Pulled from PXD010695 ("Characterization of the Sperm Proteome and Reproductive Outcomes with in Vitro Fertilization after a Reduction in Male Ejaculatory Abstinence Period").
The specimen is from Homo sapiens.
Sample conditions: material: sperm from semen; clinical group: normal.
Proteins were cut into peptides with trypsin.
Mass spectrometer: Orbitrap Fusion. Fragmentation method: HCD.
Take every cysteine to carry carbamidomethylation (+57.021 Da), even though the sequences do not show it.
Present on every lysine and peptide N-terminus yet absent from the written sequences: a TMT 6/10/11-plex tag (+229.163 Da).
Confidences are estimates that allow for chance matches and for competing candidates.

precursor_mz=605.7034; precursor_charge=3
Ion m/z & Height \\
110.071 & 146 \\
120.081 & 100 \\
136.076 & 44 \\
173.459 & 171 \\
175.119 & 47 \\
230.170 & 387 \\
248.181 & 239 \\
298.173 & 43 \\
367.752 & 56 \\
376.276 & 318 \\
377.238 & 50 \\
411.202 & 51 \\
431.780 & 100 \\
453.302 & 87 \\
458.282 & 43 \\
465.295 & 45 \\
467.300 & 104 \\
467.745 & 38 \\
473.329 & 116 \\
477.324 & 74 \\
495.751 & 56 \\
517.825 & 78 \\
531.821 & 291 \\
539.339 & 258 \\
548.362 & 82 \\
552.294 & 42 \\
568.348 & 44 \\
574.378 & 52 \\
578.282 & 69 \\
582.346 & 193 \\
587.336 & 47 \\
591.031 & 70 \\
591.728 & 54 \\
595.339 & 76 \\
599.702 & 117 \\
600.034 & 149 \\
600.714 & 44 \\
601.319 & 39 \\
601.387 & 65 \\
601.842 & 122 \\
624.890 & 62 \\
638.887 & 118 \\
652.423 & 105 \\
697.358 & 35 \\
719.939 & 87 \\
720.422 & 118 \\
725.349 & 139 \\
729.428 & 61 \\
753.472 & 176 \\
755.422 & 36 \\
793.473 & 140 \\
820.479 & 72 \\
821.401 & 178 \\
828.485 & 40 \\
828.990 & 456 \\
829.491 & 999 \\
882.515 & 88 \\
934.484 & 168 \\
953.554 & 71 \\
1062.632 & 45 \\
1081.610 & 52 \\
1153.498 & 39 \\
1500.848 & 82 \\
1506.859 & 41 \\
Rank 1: FKQAETLYK (very high, 99%)
Formula: C77[13C]12H142N15[15N]3O21
Theoretical neutral mass: 1814.0911 Da
Precursor mass error: -1.5 ppm
Bond coverage: 8 of 8
From protein: Kinesin light chain 1 (KLC1, Q07866)
Position in protein: 397-405
Observed mass: 1814.088 Da
Fragment assignments:
376.276,y1
539.339,y2
652.423,y3
753.472,y4
882.515,y5
953.554,y6
1081.610,y7
719.939,y8++
377.238,b1
367.752,b2++
431.780,b3++
467.300,b4++
1062.632,b5
531.821,b5++
582.346,b6++
638.887,b7++
720.422,b8++
599.702,precursor-H2O+++
600.034,precursor-NH3+++
120.081,immonium F
136.076,immonium Y
230.170,whole tag